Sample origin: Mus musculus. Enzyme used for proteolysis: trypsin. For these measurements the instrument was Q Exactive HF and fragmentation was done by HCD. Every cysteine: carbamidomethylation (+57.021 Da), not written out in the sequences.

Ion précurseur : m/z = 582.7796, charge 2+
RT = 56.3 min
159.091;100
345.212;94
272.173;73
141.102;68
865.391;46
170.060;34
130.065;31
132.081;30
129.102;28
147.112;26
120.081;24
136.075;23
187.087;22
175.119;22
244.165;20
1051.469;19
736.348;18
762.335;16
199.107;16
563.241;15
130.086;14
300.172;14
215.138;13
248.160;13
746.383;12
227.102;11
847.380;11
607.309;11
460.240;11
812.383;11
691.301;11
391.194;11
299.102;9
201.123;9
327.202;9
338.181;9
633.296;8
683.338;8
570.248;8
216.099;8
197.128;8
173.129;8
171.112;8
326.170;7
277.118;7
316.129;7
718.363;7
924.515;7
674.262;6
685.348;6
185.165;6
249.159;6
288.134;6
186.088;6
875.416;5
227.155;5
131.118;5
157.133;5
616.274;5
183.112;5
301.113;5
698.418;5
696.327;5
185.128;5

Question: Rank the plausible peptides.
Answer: IWEEFDPTK, 99%

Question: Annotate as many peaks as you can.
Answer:
* 120.081 = imm. F
* 129.102 = y1-H2O
* 130.086 = y1-NH3
* 147.112 = y1
* 159.091 = imm. W
* 171.112 = int PT-CO
* 199.107 = int PT
* 248.160 = y2
* 272.173 = a2
* 277.118 = int EF
* 288.134 = int WE-CO
* 300.172 = b2
* 316.129 = int WE
* 327.202 = y3-H2O
* 345.212 = y3
* 460.240 = y4
* 607.309 = y5
* 736.348 = y6
* 847.380 = y7-H2O
* 865.391 = y7
* 1051.469 = y8
Likely also present: VTIANADLALAQGDTDR (3+), giving y1 175.119, b2 201.123, y3 391.194, y5 563.241, b7 685.348, y6 691.301, y7 762.335, y8 875.416